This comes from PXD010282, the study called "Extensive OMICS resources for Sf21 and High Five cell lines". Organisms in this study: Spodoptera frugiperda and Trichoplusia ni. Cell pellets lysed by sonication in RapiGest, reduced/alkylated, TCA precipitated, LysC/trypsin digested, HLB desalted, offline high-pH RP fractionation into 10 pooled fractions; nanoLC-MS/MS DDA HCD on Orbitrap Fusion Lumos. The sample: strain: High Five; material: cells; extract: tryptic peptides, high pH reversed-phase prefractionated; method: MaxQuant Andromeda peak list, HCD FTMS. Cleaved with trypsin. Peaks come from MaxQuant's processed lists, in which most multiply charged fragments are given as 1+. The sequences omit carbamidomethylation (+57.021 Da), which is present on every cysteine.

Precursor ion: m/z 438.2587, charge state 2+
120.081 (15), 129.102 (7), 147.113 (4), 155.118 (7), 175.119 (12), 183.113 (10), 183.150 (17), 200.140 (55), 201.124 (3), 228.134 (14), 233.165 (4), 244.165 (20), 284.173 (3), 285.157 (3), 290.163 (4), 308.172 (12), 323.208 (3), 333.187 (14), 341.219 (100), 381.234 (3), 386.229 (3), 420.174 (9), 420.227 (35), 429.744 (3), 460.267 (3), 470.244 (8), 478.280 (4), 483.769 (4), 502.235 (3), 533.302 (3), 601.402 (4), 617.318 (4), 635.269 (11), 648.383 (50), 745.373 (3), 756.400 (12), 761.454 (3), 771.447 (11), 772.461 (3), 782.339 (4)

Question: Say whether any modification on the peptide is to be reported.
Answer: None.

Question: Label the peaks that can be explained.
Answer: y1 147.113 | y2 244.165 | y3 341.219 | y4 478.280 | y6 648.383 | y7++ 381.234 | b2 228.134 | b3 285.157 | y1-H2O 129.102 | y3-H2O 323.208 | y4-H2O 460.267 | a2 200.140 | p-NH3++ 429.744 | int(GIH) 308.172

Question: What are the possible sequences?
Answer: NLGIHPPK
Match probability: 99%
Lower-ranked matches: none found